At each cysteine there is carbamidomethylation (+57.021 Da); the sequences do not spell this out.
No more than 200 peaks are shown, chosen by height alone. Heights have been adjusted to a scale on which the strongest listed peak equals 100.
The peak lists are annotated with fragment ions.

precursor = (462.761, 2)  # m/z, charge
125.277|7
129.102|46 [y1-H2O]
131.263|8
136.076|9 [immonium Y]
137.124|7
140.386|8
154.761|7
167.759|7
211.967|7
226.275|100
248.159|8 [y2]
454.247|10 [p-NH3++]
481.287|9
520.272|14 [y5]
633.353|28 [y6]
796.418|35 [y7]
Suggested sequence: KYINSATK
ID confidence: 0.99
Other candidates: none in contention
Modified residues: none | Matched intensity: 49% | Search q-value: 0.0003 | Protein: Signal recognition particle subunit SRP72 (CHLRE_03g182500v5, A8JH66) | Position in protein: 292-299 | Observed mass: 923.507 Da

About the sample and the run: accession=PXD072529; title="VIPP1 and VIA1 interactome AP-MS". The study covers Synechocystis sp. PCC 6803 and Chlamydomonas reinhardtii. The sample: extract: co-immunoprecipitation eluate, in-gel trypsin digest. Digestion was done with trypsin. Fragmentation | HCD.